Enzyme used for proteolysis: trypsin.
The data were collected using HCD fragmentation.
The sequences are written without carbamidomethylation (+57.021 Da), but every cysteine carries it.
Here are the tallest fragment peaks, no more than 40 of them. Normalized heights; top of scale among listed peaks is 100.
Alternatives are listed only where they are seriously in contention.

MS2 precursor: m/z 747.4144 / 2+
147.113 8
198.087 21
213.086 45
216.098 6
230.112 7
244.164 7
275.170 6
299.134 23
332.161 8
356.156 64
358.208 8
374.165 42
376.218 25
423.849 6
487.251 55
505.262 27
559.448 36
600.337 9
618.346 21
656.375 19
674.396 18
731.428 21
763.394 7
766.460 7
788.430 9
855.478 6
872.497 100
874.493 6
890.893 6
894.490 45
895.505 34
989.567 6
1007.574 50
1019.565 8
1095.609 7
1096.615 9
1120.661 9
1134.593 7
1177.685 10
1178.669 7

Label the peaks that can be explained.
y1 at 147.113 | y2 at 275.170 | y3 at 376.218 | y4 at 505.262 | y5 at 618.346 | y6 at 731.428 | y7 at 894.490 | y8 at 1007.574 | y9 at 1120.661 | y10 at 1177.685 | b2 at 216.098 | b4 at 374.165 | b5 at 487.251 | b6 at 600.337 | b7 at 763.394 | b9 at 989.567 | y3-H2O at 358.208 | b2-H2O at 198.087 | b3-H2O at 299.134 | b4-H2O at 356.156 | int. TQ at 230.112

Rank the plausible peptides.
[Carbamyl]-TATGLLYIIETQK
Estimated confidence: 99%

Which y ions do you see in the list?
y1, y2, y3, y4, y5, y6, y7, y8, y9 and y10.

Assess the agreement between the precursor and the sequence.
Taking 747.4141 as the calculated m/z, the error equals +0.4 ppm.

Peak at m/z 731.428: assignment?
m/z 731.428 is y6: the last 6 residues (IIETQK), charge 1+.